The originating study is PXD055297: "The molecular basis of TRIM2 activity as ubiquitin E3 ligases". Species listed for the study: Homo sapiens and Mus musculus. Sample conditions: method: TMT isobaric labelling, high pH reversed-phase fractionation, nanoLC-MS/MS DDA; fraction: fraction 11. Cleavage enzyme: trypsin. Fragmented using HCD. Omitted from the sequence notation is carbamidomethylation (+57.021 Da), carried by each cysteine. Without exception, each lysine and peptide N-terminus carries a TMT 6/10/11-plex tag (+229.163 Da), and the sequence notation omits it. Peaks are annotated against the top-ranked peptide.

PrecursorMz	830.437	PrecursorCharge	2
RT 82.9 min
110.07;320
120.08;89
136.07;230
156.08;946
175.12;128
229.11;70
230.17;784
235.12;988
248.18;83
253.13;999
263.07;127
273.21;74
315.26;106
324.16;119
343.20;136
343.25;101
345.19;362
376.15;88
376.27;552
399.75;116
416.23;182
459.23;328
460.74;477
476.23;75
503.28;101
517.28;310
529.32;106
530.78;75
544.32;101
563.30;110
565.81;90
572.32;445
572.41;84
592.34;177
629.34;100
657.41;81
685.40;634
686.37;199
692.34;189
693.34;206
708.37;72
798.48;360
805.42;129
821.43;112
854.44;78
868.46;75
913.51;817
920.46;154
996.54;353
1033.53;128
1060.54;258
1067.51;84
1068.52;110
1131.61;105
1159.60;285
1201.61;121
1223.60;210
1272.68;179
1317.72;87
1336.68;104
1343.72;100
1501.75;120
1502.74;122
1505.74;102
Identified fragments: y1 = 156.08, y2 = 253.13, y3 = 324.16, y10 = 1201.61, b1 = 345.19, b2 = 459.23, b3 = 572.32, b4 = 685.40, b5 = 798.48, b6 = 913.51, b7 = 1060.54, b8 = 1223.60, b9 = 1336.68, y2-18 = 235.12, b7-64 = 996.54, b8-64 = 1159.60, b9-64 = 1272.68, b10-64 = 1343.72, a3 = 544.32, parent-18^2 = 821.43, internal LD = 229.11, internal DM[Oxidation] = 263.07, internal LDM[Oxidation] = 376.15, Imm-H = 110.07, Imm-Y = 136.07, tag ion = 230.17
Sequences that fit: {"DNLLLDM[Oxidation]YLAPH": 0.99}
Mods: oxidation on M7
Calculated monoisotopic mass: 1658.8541 Da
Bond coverage: 11 of 11